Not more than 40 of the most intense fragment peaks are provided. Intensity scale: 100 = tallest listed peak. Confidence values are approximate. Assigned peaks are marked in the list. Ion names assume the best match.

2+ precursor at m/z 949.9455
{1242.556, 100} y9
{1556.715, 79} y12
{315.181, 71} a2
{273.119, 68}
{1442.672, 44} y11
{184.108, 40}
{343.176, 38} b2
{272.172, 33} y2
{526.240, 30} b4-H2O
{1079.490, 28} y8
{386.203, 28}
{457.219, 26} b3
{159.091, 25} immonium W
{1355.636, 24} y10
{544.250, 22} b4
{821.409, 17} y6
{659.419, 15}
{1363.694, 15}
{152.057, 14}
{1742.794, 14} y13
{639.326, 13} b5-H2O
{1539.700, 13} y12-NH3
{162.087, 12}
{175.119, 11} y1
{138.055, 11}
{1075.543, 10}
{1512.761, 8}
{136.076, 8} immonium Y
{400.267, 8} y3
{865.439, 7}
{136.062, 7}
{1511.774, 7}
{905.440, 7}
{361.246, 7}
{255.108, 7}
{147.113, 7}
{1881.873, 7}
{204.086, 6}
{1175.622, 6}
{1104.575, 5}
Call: [+57.0215]-VWNSIYEENC[+57.0215]FKPR 80%

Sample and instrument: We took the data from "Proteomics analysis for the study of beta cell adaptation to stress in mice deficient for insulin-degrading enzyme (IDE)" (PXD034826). The biological source of the sample is Mus musculus. Sample details: strain: NOD; material: pancreatic islets. Digestion enzyme: trypsin. The instrument was timsTOF. Charge deconvolution was applied to those fragments whose charge was readable.